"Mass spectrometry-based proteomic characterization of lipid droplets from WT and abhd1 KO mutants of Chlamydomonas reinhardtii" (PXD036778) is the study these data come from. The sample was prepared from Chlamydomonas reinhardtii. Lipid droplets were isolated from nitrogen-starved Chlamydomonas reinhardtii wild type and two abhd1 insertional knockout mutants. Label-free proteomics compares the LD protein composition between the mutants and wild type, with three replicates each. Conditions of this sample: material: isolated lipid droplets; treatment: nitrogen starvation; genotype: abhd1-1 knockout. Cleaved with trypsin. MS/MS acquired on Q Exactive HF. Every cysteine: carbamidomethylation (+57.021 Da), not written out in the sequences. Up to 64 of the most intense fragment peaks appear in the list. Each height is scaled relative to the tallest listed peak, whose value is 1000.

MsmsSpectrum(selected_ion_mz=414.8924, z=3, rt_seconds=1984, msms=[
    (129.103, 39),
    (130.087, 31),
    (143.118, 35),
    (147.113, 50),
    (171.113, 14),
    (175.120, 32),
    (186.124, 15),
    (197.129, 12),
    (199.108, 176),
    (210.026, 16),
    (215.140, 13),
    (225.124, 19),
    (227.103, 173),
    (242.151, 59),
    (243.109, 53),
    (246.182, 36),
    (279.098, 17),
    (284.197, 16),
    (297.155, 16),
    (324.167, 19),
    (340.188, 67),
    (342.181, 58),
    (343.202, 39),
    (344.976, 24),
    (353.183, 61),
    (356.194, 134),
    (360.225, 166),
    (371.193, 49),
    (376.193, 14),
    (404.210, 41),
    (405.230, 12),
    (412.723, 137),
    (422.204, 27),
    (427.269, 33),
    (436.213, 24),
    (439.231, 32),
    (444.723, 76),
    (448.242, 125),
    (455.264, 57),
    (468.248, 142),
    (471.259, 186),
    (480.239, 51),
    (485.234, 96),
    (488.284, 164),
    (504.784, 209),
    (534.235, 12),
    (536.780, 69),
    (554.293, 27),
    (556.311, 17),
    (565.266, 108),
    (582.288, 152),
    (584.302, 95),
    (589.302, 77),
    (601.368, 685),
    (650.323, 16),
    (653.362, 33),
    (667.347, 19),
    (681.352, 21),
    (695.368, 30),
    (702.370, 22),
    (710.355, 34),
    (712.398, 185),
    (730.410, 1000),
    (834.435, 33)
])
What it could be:
#1 GLLAPTRPM[+15.9949]DR: very likely, 90%
Monoisotopic mass: 1241.6550 Da
Matched intensity: 15%
Precursor neutral mass: 1241.655 Da
Identified fragments:
  143.118 a2
  171.113 b2
  175.120 y1
  284.197 b3
  412.723 y7-CH4SO^2
  436.213 y7-NH3^2
  444.723 y7^2
  448.242 y8-CH4SO^2
  480.239 y8^2
  504.784 y9-CH4SO^2
  534.235 y4
  536.780 y9^2